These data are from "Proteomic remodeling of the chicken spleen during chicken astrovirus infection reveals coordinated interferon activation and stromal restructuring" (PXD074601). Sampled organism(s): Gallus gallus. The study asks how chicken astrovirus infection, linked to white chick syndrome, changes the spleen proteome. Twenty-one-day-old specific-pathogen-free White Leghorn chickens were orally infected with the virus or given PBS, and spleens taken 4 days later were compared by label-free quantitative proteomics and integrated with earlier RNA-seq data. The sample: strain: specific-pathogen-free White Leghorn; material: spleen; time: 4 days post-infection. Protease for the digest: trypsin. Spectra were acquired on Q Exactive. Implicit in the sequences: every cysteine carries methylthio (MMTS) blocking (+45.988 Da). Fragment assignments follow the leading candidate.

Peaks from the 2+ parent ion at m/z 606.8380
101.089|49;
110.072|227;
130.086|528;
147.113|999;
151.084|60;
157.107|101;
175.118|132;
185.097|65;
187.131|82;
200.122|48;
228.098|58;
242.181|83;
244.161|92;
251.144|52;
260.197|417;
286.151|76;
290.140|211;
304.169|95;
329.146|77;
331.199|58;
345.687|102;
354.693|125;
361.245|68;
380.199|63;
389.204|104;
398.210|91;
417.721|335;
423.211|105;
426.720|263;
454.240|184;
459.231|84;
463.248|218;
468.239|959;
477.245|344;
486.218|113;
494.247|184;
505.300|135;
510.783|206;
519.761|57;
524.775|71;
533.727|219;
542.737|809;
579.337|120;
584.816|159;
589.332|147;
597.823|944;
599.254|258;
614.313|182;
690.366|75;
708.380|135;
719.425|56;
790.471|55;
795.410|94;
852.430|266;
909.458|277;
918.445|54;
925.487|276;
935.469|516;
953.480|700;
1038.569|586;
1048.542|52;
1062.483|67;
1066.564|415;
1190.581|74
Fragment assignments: y1 +K = 147.113, y2 +I = 260.197, y3 +T = 361.245, y5 +SG = 505.300, y7 +LT = 719.425, y8 +A = 790.471, b2 +RE = 286.151, b3 +H = 423.211, b4 +A = 494.247, b5++ +L = 304.169, b6 +T = 708.380, b6++ = 354.693, b7 +S = 795.410, b7++ = 398.210, b8 +G = 852.430, b8++ = 426.720, b9 +T = 953.480, b9++ = 477.245, b10 +I = 1066.564, y1-NH3 = 130.086, b6-H2O = 690.366, b6-H2O++ = 345.687, b7-H2O++ = 389.204, b9-H2O = 935.469, b9-H2O++ = 468.239, b10-H2O++ = 524.775, a9 = 925.487, a10 = 1038.569, immonium H = 110.072
Plausible peptides:
1) REHALTSGTIK, probability 0.99
PTMs: none
Molecular formula: C51H89N17O17
Error: -0.6 ppm
Explained intensity: 58%
Taxon: Gallus gallus
Observed mass: 1211.661 Da
Residues the ladder does not order: R1-E2